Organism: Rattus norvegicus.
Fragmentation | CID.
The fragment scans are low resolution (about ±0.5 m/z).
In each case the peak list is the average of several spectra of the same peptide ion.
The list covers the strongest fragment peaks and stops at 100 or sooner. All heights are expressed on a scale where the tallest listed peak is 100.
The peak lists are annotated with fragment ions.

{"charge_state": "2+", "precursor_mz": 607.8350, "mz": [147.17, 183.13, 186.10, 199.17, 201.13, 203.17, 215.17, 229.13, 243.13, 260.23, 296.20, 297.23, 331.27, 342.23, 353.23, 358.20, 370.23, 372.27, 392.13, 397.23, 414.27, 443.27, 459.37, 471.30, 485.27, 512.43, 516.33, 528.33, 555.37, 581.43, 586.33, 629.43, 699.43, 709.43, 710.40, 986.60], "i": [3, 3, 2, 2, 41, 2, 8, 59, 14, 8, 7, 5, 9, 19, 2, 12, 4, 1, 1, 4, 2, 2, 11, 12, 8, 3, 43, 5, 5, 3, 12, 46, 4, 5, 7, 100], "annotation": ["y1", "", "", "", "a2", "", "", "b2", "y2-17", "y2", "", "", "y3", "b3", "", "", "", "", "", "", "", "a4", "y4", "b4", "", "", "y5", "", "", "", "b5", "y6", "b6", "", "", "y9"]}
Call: DLLEDLGQALK
Estimated probability: 99%
Mods: none
Formula: C53H91N13O19
Theoretical neutral mass: 1213.6554 Da
Protein match: Cystathionine gamma-lyase (Cth, P18757)
Taxon: Rattus norvegicus